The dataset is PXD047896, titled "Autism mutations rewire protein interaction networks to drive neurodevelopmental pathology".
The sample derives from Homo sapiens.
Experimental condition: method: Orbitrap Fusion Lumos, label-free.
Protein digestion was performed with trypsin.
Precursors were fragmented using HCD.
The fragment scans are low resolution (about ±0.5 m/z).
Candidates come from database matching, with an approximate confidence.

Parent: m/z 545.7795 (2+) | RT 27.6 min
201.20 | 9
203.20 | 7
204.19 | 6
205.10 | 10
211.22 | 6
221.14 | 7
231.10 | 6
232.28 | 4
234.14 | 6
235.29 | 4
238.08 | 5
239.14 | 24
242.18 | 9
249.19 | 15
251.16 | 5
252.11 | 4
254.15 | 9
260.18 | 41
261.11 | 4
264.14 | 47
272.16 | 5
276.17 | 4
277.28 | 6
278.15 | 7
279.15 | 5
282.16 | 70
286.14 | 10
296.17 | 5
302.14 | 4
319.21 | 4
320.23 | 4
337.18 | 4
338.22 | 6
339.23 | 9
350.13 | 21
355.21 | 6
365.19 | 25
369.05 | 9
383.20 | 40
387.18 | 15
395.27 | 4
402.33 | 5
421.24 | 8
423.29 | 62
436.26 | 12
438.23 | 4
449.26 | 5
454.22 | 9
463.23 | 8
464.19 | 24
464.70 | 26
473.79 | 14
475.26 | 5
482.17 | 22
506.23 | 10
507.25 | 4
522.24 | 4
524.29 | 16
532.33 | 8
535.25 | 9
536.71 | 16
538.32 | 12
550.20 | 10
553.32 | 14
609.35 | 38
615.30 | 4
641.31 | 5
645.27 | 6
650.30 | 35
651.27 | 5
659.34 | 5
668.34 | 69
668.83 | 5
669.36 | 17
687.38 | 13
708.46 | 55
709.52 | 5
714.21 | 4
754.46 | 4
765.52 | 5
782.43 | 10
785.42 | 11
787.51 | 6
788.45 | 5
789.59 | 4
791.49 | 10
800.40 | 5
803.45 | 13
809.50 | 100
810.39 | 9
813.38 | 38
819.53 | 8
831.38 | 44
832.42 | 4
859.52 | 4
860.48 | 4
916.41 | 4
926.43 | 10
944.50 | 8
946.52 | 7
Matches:
  SGHTVADYLK - firm
Precursor mass error: -0.9 ppm
Matched intensity: 63%
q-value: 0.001
Protein match: Dual specificity tyrosine-phosphorylation-regulated kinase 1A (DYRK1A, Q13627)
Position in protein: 442-451
Order not shown by the fragments: S1-G2
What each peak is: 260.18: y2 +LK, 423.29: y3 +Y, 538.32: y4 +D, 609.35: y5 +A, 708.46: y6 +V, 809.50: y7 +T, 946.52: y8 +H, 473.79: y8++, 282.16: b3 +SGH, 383.20: b4 +T, 482.17: b5 +V, 553.32: b6 +A, 668.34: b7 +D, 831.38: b8 +Y, 944.50: b9 +L, 242.18: y2-H2O, 791.49: y7-H2O, 264.14: b3-H2O, 365.19: b4-H2O, 464.19: b5-H2O, 535.25: b6-H2O, 650.30: b7-H2O, 813.38: b8-H2O, 926.43: b9-H2O, 254.15: a3, 355.21: a4, 454.22: a5, 536.71: precursor-H2O++, 651.27: b7-H2O isotope, 709.52: y6 isotope, 810.39: y7 isotope, 832.42: b8 isotope